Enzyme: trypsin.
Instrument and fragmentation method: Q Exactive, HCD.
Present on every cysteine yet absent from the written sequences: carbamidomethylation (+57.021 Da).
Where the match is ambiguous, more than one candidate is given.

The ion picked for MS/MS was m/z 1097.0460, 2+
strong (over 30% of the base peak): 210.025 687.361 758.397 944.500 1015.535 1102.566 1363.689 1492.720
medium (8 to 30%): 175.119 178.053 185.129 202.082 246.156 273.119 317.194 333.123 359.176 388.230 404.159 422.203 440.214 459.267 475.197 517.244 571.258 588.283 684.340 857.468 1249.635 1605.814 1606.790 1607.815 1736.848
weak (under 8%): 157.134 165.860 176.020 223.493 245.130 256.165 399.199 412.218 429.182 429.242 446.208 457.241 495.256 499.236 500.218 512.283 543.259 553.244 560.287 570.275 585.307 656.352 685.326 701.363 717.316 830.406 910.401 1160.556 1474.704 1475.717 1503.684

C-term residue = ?
Arginine (R).

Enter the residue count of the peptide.
Number of residues: 22.

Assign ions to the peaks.
175.119 = y1+, 246.156 = y2+, 317.194 = y3+, 388.230 = y4+, 459.267 = y5+, 687.361 = y7+, 758.397 = y8+, 857.468 = y9+, 944.500 = y10+, 1015.535 = y11+, 1102.566 = y12+, 1249.635 = y13+, 1363.689 = y14+, 1492.720 = y15+, 1605.814 = y16+, 1736.848 = y17+, 185.129 = b2+, 256.165 = b3+, 457.241 = b5+, 588.283 = b6+, 701.363 = b7+, 830.406 = b8+, 1474.704 = y15-H2O+, 440.214 = b5-NH3+, 570.275 = b6-H2O+, 571.258 = b6-NH3+, 684.340 = b7-NH3+, 157.134 = a2+, 429.242 = a5+, 560.287 = a6+, 202.082 = int SN, 245.130 = int MI, 273.119 = int ASN, 333.123 = int SNM, 359.176 = int NMI, 404.159 = int ASNM, 446.208 = int SNMI, 1475.717 = y15-H2O+ 13C

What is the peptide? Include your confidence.
LAASNMIENFSASVAPMAAAAR [99%]

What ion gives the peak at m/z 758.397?
The signal at m/z 758.397 is annotated y8+: the last 8 residues (APMAAAAR), charge 1+.